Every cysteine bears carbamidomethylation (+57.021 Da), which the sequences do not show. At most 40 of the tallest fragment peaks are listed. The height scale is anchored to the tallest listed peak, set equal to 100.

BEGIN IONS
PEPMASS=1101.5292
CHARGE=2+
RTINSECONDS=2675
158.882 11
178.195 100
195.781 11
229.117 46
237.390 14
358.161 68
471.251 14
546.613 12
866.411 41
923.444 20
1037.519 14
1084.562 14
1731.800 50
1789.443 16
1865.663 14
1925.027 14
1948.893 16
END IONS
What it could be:
1) VEELPGDSGVEFTHDESVKK (prob. 0.60)
Peak identities:
mz,ion
1731.800,y16
866.411,y16 2+
229.117,b2
358.161,b3
471.251,b4

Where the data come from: Sampled organism(s): Homo sapiens. Sample conditions: material: retinal pigment epithelium, organelle-enriched fraction; clinical group: early AMD (Minnesota Grading System stage 2). The protein sample was treated with trypsin for digestion. The measurements were made on Orbitrap Fusion Lumos.